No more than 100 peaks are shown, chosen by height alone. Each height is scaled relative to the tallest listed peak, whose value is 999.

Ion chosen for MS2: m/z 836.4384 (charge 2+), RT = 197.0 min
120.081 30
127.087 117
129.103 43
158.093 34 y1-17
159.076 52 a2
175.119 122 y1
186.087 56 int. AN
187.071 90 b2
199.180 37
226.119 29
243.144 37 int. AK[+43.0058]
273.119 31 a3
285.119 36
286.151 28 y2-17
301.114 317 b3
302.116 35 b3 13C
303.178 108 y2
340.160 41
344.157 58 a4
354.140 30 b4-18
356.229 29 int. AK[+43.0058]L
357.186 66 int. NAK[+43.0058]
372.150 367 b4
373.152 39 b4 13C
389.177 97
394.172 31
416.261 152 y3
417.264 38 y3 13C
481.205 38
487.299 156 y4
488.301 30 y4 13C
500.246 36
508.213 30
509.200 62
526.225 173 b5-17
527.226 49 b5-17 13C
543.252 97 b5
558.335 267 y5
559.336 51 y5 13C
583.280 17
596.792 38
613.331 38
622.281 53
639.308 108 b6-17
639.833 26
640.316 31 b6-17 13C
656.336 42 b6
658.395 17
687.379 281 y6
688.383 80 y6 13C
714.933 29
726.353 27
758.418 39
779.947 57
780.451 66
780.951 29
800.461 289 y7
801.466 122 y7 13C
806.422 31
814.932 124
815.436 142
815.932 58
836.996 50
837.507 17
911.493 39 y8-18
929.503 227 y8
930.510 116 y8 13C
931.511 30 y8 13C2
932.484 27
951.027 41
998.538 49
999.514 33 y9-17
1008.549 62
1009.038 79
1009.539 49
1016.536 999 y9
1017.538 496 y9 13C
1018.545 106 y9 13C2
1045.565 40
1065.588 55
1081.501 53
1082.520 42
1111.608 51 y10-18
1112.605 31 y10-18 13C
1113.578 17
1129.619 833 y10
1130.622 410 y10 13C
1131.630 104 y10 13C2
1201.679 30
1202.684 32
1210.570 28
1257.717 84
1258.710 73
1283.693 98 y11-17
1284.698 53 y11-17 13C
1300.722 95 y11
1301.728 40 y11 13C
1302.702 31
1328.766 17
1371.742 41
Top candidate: DANAK[+43.0058]LSELEAALQR
Estimated confidence: 0.99
PTMs: carbamylation on K5
Cleavages seen: 13 of 14
Measured neutral mass: 1670.862 Da
Order taken from the database: D1-A2

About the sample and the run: Organism of origin: Homo sapiens. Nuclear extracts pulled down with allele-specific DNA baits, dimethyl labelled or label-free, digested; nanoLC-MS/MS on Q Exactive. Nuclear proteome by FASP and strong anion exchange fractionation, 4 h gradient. Sample conditions: strain: LoVo. The digestion used trypsin. The fragments were produced by HCD.